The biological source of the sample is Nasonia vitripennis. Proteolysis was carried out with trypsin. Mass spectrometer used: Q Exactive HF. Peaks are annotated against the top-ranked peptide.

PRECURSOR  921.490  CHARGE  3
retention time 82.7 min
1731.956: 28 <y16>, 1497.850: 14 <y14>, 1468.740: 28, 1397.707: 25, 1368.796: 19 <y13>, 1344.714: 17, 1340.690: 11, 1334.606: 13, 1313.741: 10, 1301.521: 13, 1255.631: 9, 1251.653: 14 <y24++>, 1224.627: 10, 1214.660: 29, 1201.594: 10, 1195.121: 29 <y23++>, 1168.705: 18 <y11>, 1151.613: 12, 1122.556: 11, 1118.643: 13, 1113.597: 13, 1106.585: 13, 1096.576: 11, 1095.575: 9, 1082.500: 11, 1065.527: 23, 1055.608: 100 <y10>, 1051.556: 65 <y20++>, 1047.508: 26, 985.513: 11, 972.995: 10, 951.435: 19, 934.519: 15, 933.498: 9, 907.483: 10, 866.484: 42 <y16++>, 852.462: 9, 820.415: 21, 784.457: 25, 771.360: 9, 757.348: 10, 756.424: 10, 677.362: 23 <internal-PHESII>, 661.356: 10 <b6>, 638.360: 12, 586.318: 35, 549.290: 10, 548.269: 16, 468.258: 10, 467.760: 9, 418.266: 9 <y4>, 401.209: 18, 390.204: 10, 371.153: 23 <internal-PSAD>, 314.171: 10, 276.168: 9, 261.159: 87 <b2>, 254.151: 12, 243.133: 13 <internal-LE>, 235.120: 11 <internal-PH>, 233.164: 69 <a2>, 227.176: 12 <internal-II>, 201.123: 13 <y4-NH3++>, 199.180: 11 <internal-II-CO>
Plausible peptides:
1. LFISAEPSADPHESIIPQGILESAIK | 0.90
PTMs: none
Calculated mass: 2761.4538 Da
Intensity explained: 49%
Cleavages seen: 9 of 25
Protein match: Dynein beta chain, ciliary (A0A7M7H569)
Protein positions: 4042-4067
Taxon: Nasonia vitripennis
Measured neutral mass: 2761.448 Da